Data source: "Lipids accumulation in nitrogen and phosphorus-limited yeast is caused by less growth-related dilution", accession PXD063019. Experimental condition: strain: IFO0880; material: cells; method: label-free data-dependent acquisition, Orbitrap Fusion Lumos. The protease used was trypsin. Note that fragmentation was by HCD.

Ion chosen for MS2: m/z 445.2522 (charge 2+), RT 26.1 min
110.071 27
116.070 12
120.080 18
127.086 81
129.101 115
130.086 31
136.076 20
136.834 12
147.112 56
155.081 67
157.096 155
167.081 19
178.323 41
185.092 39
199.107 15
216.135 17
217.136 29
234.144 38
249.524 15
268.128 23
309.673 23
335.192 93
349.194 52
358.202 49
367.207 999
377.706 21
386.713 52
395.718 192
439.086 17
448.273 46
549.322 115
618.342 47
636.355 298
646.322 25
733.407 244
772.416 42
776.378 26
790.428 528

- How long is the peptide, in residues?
  9 residues.

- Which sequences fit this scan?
  VGPSTLTSK - 99%

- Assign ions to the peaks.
  y7++ = 367.21 | y8+ = 790.43 | y6+ = 636.36 | y7+ = 733.41 | y8++ = 395.72 | b2+ = 157.10 | y5+ = 549.32 | a2+ = 129.10 | y3+ = 335.19 | internal GP-CO = 127.09 | internal GP = 155.08 | y1+ = 147.11 | y8-H2O++ = 386.71 | y7-H2O++ = 358.20 | y6-H2O+ = 618.34 | y4+ = 448.27 | y8-H2O+ = 772.42 | internal PS = 185.09 | y2+ = 234.14 | y1-NH3+ = 130.09 | y6-H2O++ = 309.67 | internal PS-H2O = 167.08 | y2-H2O+ = 216.14

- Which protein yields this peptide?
  asparagine--tRNA ligase (FGENESH: predicted gene_2.193, A0A0K3C8H1, Rhodotorula toruloides), residues 907 to 915; the same sequence is also encoded elsewhere (other genes: 3).

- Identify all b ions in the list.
  b2.